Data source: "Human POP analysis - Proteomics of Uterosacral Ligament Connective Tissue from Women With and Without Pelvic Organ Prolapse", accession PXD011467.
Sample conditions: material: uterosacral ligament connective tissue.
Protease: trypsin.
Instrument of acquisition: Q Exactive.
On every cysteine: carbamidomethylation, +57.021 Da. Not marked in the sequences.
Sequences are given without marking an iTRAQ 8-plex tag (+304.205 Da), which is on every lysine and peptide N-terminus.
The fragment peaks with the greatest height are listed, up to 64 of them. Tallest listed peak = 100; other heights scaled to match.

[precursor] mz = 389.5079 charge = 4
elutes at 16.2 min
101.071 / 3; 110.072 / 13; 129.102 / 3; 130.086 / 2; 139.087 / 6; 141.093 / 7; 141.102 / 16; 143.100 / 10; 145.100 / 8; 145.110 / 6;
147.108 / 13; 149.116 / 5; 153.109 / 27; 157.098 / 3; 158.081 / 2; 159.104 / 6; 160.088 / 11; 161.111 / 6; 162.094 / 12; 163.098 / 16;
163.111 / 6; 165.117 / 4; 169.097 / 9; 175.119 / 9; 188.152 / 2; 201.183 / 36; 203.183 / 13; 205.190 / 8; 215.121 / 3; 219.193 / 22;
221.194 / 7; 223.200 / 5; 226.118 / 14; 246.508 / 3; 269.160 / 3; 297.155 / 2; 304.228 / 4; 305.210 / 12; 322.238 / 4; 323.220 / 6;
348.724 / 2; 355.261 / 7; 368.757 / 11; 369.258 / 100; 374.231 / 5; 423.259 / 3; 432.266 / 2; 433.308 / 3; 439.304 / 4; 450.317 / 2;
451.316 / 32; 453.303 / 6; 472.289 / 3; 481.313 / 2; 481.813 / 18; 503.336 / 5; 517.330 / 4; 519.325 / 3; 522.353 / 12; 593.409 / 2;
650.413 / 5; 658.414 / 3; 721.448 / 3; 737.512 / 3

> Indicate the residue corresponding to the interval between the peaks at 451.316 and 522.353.
Peak-to-peak difference 71.037; matches alanine (A), residue mass 71.037.

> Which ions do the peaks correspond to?
369.26 (b1++), 451.32 (y1), 481.81 (b4++), 226.12 (int(PAG)), 522.35 (y2), 305.21 (tag ion), 453.30 (b3++), 650.41 (y4), 517.33 (b5++), 721.45 (y5), 433.31 (y1-H2O), 737.51 (b1), 297.16 (int(PAGA))

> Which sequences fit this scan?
{"KPAGAAK": "99%"}

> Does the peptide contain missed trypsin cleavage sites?
No missed sites.

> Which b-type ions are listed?
b1, b3, b4 and b5.